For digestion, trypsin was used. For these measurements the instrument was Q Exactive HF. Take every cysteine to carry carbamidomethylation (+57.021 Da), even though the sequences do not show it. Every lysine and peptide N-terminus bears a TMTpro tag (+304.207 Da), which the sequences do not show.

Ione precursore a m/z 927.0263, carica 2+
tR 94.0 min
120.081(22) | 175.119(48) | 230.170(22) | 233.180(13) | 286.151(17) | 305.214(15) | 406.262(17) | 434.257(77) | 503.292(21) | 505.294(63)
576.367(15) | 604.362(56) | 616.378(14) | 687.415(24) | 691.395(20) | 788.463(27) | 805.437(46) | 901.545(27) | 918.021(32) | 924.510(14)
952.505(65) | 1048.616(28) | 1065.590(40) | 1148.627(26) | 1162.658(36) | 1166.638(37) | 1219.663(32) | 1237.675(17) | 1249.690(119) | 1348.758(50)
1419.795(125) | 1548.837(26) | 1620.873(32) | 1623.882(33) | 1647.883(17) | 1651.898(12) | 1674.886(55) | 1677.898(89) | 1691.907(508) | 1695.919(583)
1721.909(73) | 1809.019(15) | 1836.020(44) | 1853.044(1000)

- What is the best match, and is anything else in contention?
  EAVSNFLTALSLQR, 99%

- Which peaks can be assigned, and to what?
  175.12: y1 | 503.29: y4 | 616.38: y5 | 687.42: y6 | 788.46: y7 | 901.55: y8 | 1048.62: y9 | 1162.66: y10 | 1249.69: y11 | 1348.76: y12 | 1419.80: y13 | 434.26: b1 | 505.29: b2 | 604.36: b3 | 691.40: b4 | 805.44: b5 | 952.51: b6 | 1065.59: b7 | 1166.64: b8 | 1237.68: b9 | 286.15: y2-NH3 | 1148.63: b8-H2O | 1219.66: b9-H2O | 406.26: a1 | 576.37: a3 | 924.51: a6 | 918.02: prec-H2O(2+) | 1853.04: prec | 120.08: imm(F) | 305.21: intact tag